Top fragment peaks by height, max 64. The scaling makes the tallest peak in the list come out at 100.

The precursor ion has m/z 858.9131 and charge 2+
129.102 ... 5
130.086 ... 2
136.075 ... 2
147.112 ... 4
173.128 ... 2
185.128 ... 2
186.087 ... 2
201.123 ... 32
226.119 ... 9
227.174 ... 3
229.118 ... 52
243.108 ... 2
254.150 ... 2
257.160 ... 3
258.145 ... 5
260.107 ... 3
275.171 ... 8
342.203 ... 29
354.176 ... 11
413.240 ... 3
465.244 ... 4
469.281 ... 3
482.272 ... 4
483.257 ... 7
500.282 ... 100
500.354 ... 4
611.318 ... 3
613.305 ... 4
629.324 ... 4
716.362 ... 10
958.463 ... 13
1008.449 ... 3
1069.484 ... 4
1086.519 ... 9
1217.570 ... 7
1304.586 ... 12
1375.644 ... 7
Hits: {"DLLASMQNQSEPQQK": "secure, 99%"}
Mods: none | Calculated monoisotopic mass: 1715.8148 Da | Precursor error: -1.9 ppm | Explained intensity: 92% | Cleavages seen: 10 of 14 | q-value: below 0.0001 | Measured neutral mass: 1715.812 Da | Residues whose order the peaks leave open: D1-L2, S5-M6, N8-Q9, P12-Q13
Explained peaks:
129.102 ... 5 = y1-H2O
130.086 ... 2 = y1-NH3
136.075 ... 2 = unassigned
147.112 ... 4 = y1
173.128 ... 2 = unassigned
185.128 ... 2 = int LA
186.087 ... 2 = unassigned
201.123 ... 32 = a2
226.119 ... 9 = int PQ
227.174 ... 3 = int LL
229.118 ... 52 = b2
243.108 ... 2 = int QN
254.150 ... 2 = unassigned
257.160 ... 3 = y2-H2O
258.145 ... 5 = y2-NH3
260.107 ... 3 = int MQ
275.171 ... 8 = y2
342.203 ... 29 = b3
354.176 ... 11 = int PQQ
413.240 ... 3 = b4
465.244 ... 4 = unassigned
469.281 ... 3 = unassigned
482.272 ... 4 = y4-H2O
483.257 ... 7 = y4-NH3
500.282 ... 100 = y4
500.354 ... 4 = unassigned
611.318 ... 3 = y5-H2O
613.305 ... 4 = b6-H2O
629.324 ... 4 = y5
716.362 ... 10 = y6
958.463 ... 13 = y8
1008.449 ... 3 = unassigned
1069.484 ... 4 = y9-NH3
1086.519 ... 9 = y9
1217.570 ... 7 = unassigned
1304.586 ... 12 = y11
1375.644 ... 7 = y12

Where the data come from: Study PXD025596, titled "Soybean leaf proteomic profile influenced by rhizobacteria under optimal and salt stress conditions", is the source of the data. Sampled organism(s): Glycine max. Soybean seeds were inoculated with the rhizobacteria Rhizobium sp. SL42, Hydrogenophaga sp. SL48, or both, with or without Bradyrhizobium japonicum, and grown under optimal or 150 mM NaCl conditions. Leaf proteomes were compared between inoculated and control plants to study growth promotion and salt stress responses. The sample: material: leaf; setting: growth chamber, vermiculite; time: 28 days after planting. Enzymatic digestion was performed using trypsin. Data acquired on Q Exactive HF.